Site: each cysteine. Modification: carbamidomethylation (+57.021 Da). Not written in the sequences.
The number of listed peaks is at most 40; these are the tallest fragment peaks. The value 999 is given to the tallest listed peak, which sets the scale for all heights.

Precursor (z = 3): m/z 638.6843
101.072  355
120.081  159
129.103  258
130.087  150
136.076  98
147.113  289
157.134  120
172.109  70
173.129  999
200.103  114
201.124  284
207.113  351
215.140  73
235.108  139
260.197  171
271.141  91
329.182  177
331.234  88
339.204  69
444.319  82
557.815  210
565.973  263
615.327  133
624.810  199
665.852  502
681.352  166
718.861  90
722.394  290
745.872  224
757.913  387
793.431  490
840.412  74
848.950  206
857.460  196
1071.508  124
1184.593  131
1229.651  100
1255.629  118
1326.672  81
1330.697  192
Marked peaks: 147.113 (y1 +K); 260.197 (y2 +L); 331.234 (y3 +A); 444.319 (y4 +L); 557.815 (y10++); 1229.651 (y11 +D); 615.327 (y11++); 1330.697 (y12 +T); 665.852 (y12++); 722.394 (y13++ +I); 757.913 (y14++ +A); 793.431 (y15++ +A); 857.460 (y16++ +Q); 201.124 (b2 +SL); 329.182 (b3 +Q); 129.103 (y1-H2O); 130.087 (y1-NH3); 848.950 (y16-NH3++); 173.129 (a2); 172.109 (int(QA-CO)); 200.103 (int(QA)); 215.140 (int(IT)); 271.141 (int(QAA)); 101.072 (Q immonium)
Potential peptides:
  SLQAAITDAEQRGELALK - 99%
Modifications: none
Intensity explained: 71%
Protein: Keratin, type II cytoskeletal 78 (KRT78, Q8N1N4)
Residues whose order the peaks leave open: S1-L2, A9-E14

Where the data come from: In terms of species, the sample is from Homo sapiens. Recorded for this sample: material: stimulated saliva; extract: LysC and trypsin digest; method: nano-LC C18 reversed phase, Q Exactive HF, top12 DDA HCD. The experiment used HCD for fragmentation.